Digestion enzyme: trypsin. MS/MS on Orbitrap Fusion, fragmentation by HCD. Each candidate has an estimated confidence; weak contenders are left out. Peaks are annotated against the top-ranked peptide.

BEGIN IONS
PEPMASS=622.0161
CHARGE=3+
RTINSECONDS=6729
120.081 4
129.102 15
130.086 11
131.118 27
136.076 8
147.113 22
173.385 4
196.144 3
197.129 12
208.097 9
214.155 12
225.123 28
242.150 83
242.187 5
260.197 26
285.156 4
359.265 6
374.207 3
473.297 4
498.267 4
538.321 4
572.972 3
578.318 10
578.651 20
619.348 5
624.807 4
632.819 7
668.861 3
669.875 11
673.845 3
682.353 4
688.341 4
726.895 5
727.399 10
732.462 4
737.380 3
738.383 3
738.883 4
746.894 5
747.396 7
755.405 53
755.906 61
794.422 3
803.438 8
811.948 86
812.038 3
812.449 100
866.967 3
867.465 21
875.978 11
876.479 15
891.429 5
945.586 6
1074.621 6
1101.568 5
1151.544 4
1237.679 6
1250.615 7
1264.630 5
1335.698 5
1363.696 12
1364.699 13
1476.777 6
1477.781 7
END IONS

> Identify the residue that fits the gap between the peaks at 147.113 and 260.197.
Gap of 113.084 observed, consistent with residue mass 113.084 for leucine or isoleucine (L/I).

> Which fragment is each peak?
812.449,y14^2 M+1
811.948,y14^2
242.150,b2
755.906,y13^2 M+1
755.405,y13^2
225.123,b2-17
260.197,y2
147.113,y1
867.465,y15-17^2
129.102,y1-18
876.479,y15^2 M+1
214.155,a2
669.875,y11^2
875.978,y15^2
130.086,y1-17
803.438,y14-17^2
136.076,imm. Y
747.396,y13-17^2 M+1
945.586,y8
359.265,y3
1074.621,y9
242.187,y2-18
619.348,y10^2
726.895,y12^2
746.894,y13-17^2
285.156,internal IGN
732.462,y6
473.297,y8^2
374.207,internal PIY
866.967,y15-18^2

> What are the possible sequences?
* IQIGNTYEGRPIYVLK	0.99